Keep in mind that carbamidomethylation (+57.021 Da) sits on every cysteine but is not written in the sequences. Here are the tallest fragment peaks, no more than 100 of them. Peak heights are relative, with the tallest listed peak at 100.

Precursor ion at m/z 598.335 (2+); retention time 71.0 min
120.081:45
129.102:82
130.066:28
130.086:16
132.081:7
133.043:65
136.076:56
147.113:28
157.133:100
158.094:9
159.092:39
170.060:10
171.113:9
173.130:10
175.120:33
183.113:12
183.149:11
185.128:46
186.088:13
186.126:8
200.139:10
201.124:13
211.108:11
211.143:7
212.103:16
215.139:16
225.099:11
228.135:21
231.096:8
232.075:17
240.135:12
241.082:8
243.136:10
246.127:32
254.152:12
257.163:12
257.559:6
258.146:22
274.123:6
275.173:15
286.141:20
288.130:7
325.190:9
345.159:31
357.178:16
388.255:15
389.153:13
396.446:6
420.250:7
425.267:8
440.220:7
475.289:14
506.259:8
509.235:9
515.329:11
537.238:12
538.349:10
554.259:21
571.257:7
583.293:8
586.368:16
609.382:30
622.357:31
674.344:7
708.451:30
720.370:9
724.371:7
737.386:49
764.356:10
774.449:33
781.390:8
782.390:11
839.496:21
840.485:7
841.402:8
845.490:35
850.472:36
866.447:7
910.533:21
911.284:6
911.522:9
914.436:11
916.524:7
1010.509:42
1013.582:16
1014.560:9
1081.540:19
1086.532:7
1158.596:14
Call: DGLAMVAIIHR
ID confidence: good, 90%
Also possible: none close
Chemical formula: C52H90N16O14S | Intensity explained: 14% | Cleavages seen: 7 of 10 | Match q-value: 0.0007 | Neutral mass: 1194.655 Da | Order not fixed by the main ion series: D1-L3, I9-H10
Labelled peaks:
y_1-NH3	158.094
y_1	175.120
a_3	258.146
b_3	286.141
b_4	357.178
y_7²⁺	420.250
y_3	425.267
y_4	538.349
y_5	609.382
y_6	708.451
y_7	839.496
y_8	910.533
Likely also present: IACLDFSLQK/2 at m/z 597.81, with y_1 147.113, b_2 185.128, y_2 275.173, b_3 345.159, y_3 388.255, y_4 475.289, y_5 622.357, y_6 737.386, y_7 850.472, y_8 1010.509, y_9 1081.540

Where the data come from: Protein cleavage by trypsin. Acquired on Q Exactive HF.